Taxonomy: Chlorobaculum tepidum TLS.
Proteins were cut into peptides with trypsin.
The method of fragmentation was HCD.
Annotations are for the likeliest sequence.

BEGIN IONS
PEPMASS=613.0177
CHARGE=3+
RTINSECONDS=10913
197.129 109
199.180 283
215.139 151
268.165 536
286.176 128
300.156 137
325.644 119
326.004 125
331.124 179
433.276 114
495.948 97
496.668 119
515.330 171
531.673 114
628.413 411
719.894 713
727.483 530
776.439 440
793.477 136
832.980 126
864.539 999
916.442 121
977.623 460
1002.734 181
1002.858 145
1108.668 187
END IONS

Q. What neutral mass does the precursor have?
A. 1836.031 Da [(m/z − 1.00728) × 3].

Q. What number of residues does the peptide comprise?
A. Residues: 16.

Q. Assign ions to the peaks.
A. 515.330 y4, 628.413 y5 +I, 727.483 y6 +V, 864.539 y7 +H, 977.623 y8 +L, 1108.668 y9 +M, 719.894 y12²⁺ +SEN, 776.439 y13²⁺ +L, 832.980 y14²⁺ +L, 286.176 b3 +ATL, 268.165 b3-H2O, 197.129 int(TL-H2O), 215.139 int(TL), 331.124 int(SEN)

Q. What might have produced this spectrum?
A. {"ATLLSENMLHVINLLR": "high"}

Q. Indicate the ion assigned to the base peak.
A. mz=864.539; ion=y7; description=the last 7 residues (HVINLLR), charge 1+

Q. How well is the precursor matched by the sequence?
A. Theoretical m/z = 613.0170, thus error = +1.2 ppm.

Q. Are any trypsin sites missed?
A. None were missed.

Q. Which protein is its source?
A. magnesium chelatase (bchH-1, Q8KB39), residues 246 to 261.